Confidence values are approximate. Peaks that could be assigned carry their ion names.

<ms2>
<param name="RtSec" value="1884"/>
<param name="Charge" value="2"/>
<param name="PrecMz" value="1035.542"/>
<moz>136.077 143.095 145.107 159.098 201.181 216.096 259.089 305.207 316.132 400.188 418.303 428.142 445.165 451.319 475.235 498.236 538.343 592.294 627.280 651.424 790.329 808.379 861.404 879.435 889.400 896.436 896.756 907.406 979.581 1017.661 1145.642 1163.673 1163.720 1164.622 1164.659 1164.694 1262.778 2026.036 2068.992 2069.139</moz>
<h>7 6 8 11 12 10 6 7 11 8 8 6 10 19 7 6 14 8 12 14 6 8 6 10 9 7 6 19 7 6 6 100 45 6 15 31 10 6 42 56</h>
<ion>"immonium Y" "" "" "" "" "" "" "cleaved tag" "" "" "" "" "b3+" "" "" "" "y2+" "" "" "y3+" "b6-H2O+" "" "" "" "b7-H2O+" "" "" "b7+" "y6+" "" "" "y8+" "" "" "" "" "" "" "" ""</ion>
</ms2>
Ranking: {"WEEYSLVPSSQIISK[+304.2054]": 0.99}
Modified residues: an iTRAQ 8-plex tag on K15 | Calculated mass: 2069.0988 Da | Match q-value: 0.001 | Observed mass: 2069.069 Da

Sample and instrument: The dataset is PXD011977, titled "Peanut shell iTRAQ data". Sample organism: Arachis hypogaea. The digesting enzyme was trypsin. Measurements were performed with TripleTOF 5600 as the instrument.